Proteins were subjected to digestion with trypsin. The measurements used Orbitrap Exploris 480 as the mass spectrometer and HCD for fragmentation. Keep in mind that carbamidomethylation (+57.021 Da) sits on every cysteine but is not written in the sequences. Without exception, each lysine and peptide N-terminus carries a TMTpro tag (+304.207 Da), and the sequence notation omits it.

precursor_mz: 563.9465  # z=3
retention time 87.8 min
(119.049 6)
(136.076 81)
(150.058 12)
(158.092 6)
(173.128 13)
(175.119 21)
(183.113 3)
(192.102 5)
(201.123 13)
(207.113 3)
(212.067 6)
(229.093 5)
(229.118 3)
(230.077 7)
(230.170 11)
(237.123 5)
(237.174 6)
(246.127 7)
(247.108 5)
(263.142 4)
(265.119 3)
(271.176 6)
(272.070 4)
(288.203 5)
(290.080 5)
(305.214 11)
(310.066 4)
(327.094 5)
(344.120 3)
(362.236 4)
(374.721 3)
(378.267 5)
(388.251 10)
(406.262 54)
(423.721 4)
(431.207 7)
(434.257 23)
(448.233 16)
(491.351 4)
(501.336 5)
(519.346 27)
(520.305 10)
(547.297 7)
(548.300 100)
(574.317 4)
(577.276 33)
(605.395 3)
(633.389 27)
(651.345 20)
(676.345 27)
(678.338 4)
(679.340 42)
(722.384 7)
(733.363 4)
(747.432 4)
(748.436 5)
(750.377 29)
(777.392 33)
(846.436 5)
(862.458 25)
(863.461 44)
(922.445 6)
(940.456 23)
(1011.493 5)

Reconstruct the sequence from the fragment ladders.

In neutral form, the 3+ precursor at m/z 563.9465 has a mass of 1688.818 Da.

y ions in order from the C-terminus, measured from water plus a proton (19.018):
y1 175.119: +156.101 = R
y2 288.203: +113.084 = L/I
y3 448.233: +160.030 = C(+57.02)
y4 577.276: +129.043 = E
y5 676.345: +99.069 = V
y6 777.392: +101.047 = T
y7 940.456: +163.064 = Y
y8 1011.493: +71.037 = A
Remaining mass between the last y ion and MH+: 678.33 = an unread stretch

b series read N-terminus first; origin at a proton (1.007):
b1 434.257: +433.250 = E with the terminal +304.21
b2 548.300: +114.043 = N
b3 679.340: +131.040 = M
b4 750.377: +71.037 = A

The matching sequence is ENMAYTVECLR, which has a calculated mass of 1688.819 Da. The ladders do not distinguish L from I.

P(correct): 0.99
Marked peaks: b2 at 548.30 | immonium Y at 136.08 | a1 at 406.26 | b3 at 679.34 | y6 at 777.39 | y4 at 577.28 | b4 at 750.38 | y5 at 676.35 | y7 at 940.46 | b1 at 434.26 | y1 at 175.12 | a3 at 651.35 | y3 at 448.23 | internal TV-CO at 173.13 | internal TV at 201.12 | cleaved tag at 305.21 | a2 at 520.31 | y3-NH3 at 431.21 | a4 at 722.38 | y1-NH3 at 158.09 | y7-H2O at 922.45 | y2-NH3 at 271.18 | internal YT-H2O at 247.11 | y8 at 1011.49 | internal EC at 290.08 | internal YT-CO at 237.12 | y2 at 288.20 | internal EC-H2O at 272.07 | internal TV-H2O at 183.11 | internal YT at 265.12 | internal VE at 229.12